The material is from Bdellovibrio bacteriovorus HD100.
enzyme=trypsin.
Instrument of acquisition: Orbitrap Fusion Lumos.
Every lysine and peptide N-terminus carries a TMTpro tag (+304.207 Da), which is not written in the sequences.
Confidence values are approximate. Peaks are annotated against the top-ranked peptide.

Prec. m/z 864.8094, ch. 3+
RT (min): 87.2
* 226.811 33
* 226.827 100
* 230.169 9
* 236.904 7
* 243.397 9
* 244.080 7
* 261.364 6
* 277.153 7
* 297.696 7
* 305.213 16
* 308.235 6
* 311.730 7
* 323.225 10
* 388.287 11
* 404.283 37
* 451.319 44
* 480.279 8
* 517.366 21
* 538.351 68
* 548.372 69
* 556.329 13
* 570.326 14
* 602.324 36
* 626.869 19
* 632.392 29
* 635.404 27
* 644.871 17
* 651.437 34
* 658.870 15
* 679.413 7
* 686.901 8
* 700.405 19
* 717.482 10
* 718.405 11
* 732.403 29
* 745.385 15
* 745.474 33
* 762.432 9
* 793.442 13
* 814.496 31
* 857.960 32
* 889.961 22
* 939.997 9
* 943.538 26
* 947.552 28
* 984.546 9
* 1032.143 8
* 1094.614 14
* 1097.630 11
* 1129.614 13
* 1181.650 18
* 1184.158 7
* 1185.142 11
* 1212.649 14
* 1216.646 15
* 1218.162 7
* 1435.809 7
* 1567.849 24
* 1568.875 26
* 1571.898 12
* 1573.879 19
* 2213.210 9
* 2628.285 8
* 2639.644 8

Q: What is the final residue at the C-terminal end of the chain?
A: Lysine (K)

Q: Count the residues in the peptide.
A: 17 residues.

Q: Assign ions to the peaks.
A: 305.213: whole tag; 451.319: y1; 480.279: b7(2+); 538.351: y2; 602.324: b9(2+); 651.437: y3; 658.870: b10(2+); 732.403: b11(2+); 814.496: y4; 889.961: b13(2+); 943.538: y5; 1129.614: y6

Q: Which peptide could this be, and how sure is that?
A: RPGTGVSPM[+15.9949]LFWEYLSK [99%]

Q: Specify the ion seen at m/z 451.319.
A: Peak m/z 451.319 -> y1: the last residue (K), charge 1+.

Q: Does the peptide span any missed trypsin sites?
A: No missed cleavages.